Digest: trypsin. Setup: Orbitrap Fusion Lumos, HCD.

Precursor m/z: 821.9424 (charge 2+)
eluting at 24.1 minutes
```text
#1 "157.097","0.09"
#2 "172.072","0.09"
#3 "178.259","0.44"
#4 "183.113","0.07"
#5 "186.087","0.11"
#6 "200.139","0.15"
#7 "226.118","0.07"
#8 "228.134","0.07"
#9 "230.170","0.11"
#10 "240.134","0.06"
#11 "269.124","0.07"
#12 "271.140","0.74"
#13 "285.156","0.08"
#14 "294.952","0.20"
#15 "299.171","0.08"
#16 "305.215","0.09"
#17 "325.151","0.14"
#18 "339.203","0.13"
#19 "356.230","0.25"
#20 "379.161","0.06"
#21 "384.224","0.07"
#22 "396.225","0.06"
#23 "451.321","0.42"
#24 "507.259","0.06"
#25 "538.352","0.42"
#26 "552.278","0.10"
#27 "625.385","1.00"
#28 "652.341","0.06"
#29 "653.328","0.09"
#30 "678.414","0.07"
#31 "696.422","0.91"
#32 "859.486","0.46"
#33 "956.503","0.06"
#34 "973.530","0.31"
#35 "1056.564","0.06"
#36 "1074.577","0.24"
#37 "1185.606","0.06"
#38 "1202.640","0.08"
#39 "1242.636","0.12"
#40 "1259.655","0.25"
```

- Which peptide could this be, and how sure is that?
  VGNIGQTNYASSK[TMTpro] (very high, 99%)

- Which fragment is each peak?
  - 157.097: b2+
- 172.072: int GN
- 186.087: int GQ
- 200.139: int NI-CO
- 228.134: int NI
- 271.140: b3+
- 285.156: int GNI
- 299.171: int IGQ
- 305.215: tag ion
- 356.230: a4+
- 379.161: int TNY
- 384.224: b4+
- 451.321: y1+
- 538.352: y2+
- 552.278: b6-NH3+
- 625.385: y3+
- 652.341: b7-H2O+
- 653.328: b7-NH3+
- 678.414: y4-H2O+
- 696.422: y4+
- 859.486: y5+
- 956.503: y6-NH3+
- 973.530: y6+
- 1056.564: y7-H2O+
- 1074.577: y7+
- 1185.606: y8-NH3+
- 1202.640: y8+
- 1242.636: y9-NH3+
- 1259.655: y9+